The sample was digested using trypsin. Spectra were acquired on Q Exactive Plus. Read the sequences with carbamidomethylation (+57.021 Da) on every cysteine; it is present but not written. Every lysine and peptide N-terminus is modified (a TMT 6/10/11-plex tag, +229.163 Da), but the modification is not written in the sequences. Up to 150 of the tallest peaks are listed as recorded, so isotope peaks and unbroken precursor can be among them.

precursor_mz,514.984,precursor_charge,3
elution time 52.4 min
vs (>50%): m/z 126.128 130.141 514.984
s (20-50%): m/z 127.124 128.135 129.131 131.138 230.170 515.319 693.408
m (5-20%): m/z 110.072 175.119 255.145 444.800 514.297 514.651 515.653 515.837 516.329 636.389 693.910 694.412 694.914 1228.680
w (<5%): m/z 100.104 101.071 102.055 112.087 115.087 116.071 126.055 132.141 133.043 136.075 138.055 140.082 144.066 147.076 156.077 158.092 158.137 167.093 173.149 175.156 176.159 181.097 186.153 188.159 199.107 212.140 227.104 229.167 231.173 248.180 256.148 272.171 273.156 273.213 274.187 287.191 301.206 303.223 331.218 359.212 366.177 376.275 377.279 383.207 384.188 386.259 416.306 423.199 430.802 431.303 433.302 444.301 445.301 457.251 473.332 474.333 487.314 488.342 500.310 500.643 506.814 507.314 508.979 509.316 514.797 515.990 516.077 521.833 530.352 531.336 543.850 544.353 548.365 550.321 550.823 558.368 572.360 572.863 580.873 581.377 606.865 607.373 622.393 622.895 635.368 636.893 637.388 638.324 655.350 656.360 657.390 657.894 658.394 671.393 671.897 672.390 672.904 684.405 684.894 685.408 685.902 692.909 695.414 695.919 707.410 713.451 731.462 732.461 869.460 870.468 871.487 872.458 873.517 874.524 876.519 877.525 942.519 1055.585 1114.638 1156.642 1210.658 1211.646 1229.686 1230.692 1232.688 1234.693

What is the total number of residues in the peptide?
It contains 10 residues.

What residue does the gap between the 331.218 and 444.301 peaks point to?
Observed 113.083, residue mass 113.084, matched to leucine or isoleucine (L/I).

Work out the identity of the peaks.
175.119 → y1
272.171 → y2
457.251 → y4
655.350 → y6
550.321 → y8(2+)
606.865 → y9(2+)
331.218 → b1
444.301 → b2
531.336 → b3
444.800 → b4(2+)
543.850 → b6(2+)
572.360 → b7(2+)
636.389 → b8(2+)
158.092 → y1-NH3
255.145 → y2-NH3
383.207 → y3-NH3
638.324 → y6-NH3
303.223 → a1
416.306 → a2
508.979 → parent-H2O(3+)
514.984 → parent(3+)
384.188 → int PTGQ
101.071 → immonium Q
112.087 → immonium R-NH3
230.170 → intact tag
126.128 → reporter ion
127.124 → reporter ion
128.135 → reporter ion
129.131 → reporter ion
130.141 → reporter ion
131.138 → reporter ion
132.141 → reporter ion M+1
231.173 → intact tag M+1
256.148 → y2-NH3 M+1
445.301 → b4(2+) M+1
509.316 → parent-H2O(3+) M+1
515.319 → parent(3+) M+1
515.653 → parent(3+) M+2
515.990 → parent(3+) M+3
544.353 → b6(2+) M+1
550.823 → y8(2+) M+1
572.863 → b7(2+) M+1
636.893 → b8(2+) M+1
637.388 → b8(2+) M+2

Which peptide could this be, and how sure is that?
1) TISKPTGQPR | 99%

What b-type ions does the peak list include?
b1, b2, b3, b4, b6, b7 and b8.

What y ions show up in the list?
y1, y2, y4, y6, y8 and y9.

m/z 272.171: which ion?
The identity of the m/z 272.171 peak is y2: the last 2 residues (PR), charge 1+.

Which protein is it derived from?
Ig-like domain-containing protein (H9GZT5), residues 310 to 319; it is shared, with other genes numbering 2.